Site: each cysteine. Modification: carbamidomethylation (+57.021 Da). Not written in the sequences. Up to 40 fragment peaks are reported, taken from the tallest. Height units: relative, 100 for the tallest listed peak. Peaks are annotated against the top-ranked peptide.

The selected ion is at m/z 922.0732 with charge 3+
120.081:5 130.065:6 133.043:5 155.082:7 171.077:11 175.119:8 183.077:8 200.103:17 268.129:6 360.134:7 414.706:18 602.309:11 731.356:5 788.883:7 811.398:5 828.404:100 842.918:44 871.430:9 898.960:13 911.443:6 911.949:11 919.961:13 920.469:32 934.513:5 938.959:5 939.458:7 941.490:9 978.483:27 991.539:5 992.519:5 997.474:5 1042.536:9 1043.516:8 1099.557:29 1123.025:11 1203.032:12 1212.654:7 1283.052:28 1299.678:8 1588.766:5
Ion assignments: {"175.119": "y1 +R", "602.309": "y5", "731.356": "y6 +E", "828.404": "y7 +P", "414.706": "y7²⁺", "941.490": "y8 +I", "1042.536": "y9 +T", "1099.557": "y10 +G", "1212.654": "y11 +I", "1299.678": "y12 +S", "978.483": "y17²⁺", "1123.025": "y19²⁺ +CE", "1203.032": "y20²⁺ +C", "1283.052": "y21²⁺ +C", "200.103": "b2 +AQ", "360.134": "b3 +C", "183.077": "b2-NH3", "155.082": "internal PG", "133.043": "immonium C(cam)"}
Putative peptide: AQCCCEPGRCWSIGTIPEACPVR
Match confidence: very strong
Mods: only the fixed ones
Chemical formula: C112H178N36O36S5
Explained intensity: 60%
Bonds covered: 13 of 22
Species: Mus musculus
Precursor neutral mass: 2763.198 Da
Residues the ladder does not order: A1-Q2, C5-E6, P7-W11, A19-V22

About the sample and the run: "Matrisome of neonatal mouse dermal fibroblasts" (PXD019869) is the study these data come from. Sample source (organism): Mus musculus. Conditions of this sample: material: extracellular matrix deposited by neonatal dermal fibroblasts; genotype: Spag17 heterozygous; extract: decellularized matrix, urea solubilized, deglycosylated, Lys-C/trypsin digest. Protease for the digest: trypsin. The measurements were made on LTQ Orbitrap Velos.